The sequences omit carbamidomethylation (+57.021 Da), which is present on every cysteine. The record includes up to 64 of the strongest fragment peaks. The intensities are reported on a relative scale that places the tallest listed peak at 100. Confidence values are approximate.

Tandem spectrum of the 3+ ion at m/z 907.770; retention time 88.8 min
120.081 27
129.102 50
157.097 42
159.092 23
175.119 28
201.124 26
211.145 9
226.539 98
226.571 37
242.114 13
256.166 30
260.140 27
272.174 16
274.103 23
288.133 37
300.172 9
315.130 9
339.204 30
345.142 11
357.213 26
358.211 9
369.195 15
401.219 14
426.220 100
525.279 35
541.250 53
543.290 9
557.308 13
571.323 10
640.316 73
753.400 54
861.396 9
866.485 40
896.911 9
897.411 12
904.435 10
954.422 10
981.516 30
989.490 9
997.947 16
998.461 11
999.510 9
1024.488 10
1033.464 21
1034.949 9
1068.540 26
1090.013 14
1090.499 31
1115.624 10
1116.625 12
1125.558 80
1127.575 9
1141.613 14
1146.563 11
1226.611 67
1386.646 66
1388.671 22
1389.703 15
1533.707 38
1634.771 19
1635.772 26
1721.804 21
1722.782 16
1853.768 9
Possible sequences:
* GVVTWLASDASTFCTGSDIIVDGGHR (99%)
PTMs: only the fixed ones
Molecular formula: C117H181N33O40S
Theoretical neutral mass: 2720.2864 Da
Bond coverage: 23 of 25
Measured neutral mass: 2720.288 Da
Peak identities: {"175.119": "y1 +R", "369.195": "y3 +GH", "426.220": "y4 +G", "541.250": "y5 +D", "640.316": "y6 +V", "753.400": "y7 +I", "866.485": "y8 +I", "981.516": "y9 +D", "1068.540": "y10 +S", "1125.558": "y11 +G", "1226.611": "y12 +T", "1386.646": "y13 +C", "1533.707": "y14 +F", "1634.771": "y15 +T", "1721.804": "y16 +S", "861.396": "y16 2+", "896.911": "y17 2+ +A", "954.422": "y18 2+ +D", "997.947": "y19 2+ +S", "1033.464": "y20 2+ +A", "1090.013": "y21 2+ +L", "157.097": "b2 +GV", "256.166": "b3 +V", "357.213": "b4 +T", "543.290": "b5 +W", "339.204": "b4-H2O", "525.279": "b5-H2O", "1635.772": "b16-H2O", "1722.782": "b17-H2O", "129.102": "a2", "201.124": "int. VT", "260.140": "int. TW-CO", "272.174": "int. WL-CO", "274.103": "int. ASD", "288.133": "int. TW", "300.172": "int. WL", "345.142": "int. ASDA", "401.219": "int. TWL", "120.081": "immonium F", "159.092": "immonium W", "897.411": "y17 2+ iso1"}

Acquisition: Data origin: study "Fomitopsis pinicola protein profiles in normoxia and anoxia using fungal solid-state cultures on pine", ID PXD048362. The sample was prepared from Fomitopsis pinicola. Protein digestion was performed with trypsin. Note that the instrument was Orbitrap Exploris 480.